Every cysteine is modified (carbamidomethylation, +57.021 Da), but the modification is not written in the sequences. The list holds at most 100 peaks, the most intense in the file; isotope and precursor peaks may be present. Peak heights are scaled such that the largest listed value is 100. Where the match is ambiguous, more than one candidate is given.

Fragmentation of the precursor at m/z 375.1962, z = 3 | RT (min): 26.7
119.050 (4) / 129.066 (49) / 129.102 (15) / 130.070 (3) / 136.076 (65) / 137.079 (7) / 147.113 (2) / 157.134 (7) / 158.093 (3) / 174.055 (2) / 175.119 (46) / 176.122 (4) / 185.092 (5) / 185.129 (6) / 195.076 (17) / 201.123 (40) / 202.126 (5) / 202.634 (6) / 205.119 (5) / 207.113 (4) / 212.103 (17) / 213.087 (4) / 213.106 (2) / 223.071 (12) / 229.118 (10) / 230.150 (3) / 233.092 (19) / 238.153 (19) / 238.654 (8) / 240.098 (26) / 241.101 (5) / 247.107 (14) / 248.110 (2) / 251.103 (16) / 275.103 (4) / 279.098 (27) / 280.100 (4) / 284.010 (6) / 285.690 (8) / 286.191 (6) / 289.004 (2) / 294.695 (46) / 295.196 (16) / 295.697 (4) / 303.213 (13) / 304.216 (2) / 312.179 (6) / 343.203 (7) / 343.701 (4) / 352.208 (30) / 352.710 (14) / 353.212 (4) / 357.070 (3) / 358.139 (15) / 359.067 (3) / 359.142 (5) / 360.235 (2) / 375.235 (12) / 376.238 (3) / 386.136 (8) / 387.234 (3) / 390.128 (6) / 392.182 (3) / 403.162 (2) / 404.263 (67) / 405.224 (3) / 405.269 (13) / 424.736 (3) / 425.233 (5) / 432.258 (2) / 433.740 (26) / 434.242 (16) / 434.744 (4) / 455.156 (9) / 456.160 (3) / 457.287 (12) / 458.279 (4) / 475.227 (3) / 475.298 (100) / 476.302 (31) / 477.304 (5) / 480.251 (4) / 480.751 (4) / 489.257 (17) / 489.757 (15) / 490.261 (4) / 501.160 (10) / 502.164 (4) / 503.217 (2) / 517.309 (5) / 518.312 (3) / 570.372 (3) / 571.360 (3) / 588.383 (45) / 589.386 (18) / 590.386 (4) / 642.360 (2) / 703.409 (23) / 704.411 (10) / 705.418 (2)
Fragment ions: y4 = 475.298, y3 = 404.263, immonium Y = 136.076, y5^2 = 294.695, y1 = 175.119, y5 = 588.383, int DL-CO = 201.123, y4 M+1 = 476.302, y6^2 = 352.208, int YD = 279.098, b2-H2O = 240.098, y7^2 = 433.740, y6 = 703.409, y4^2 = 238.153, y5 M+1 = 589.386, y8-NH3^2 = 489.257, int YD-CO = 251.103, y7^2 M+1 = 434.242, y5^2 M+1 = 295.196, y8-NH3^2 M+1 = 489.757, y6^2 M+1 = 352.710, y2 = 303.213, y3 M+1 = 405.269, y4-H2O = 457.287, y6 M+1 = 704.411, int DL = 229.118, y5-H2O^2 = 285.690, y4^2 M+1 = 238.654, y6-H2O^2 = 343.203, int LA-CO = 157.134, immonium Y M+1 = 137.079, y5-H2O^2 M+1 = 286.191, y3^2 = 202.634, int LA = 185.129, b2-H2O M+1 = 241.101, int DL-CO M+1 = 202.126, y4 M+2 = 477.304, int YD M+1 = 280.100, y8-NH3^2 M+2 = 490.261, y1 M+1 = 176.122, y7^2 M+2 = 434.744, y5^2 M+2 = 295.697, y6^2 M+2 = 353.212, y5 M+2 = 590.386, y5-NH3 = 571.360, int YDL = 392.182, int TK = 230.150, y1-NH3 = 158.093, y7-H2O^2 = 424.736, y5-H2O = 570.372, y3-NH3 = 387.234, y2 M+1 = 304.216, y6 M+2 = 705.418, b3-H2O = 403.162
Proposed sequence: EQYDLATKR
ID confidence: 0.99
Calculated mass: 1122.5669 Da
Precursor mass error: -0.1 ppm
Source protein: Golgi phosphoprotein 3 (GOLPH3, Q9H4A6)
Position in protein: 259-267
Organism: Homo sapiens

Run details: The specimen is from Homo sapiens. For these spectra the fragmentation method was HCD.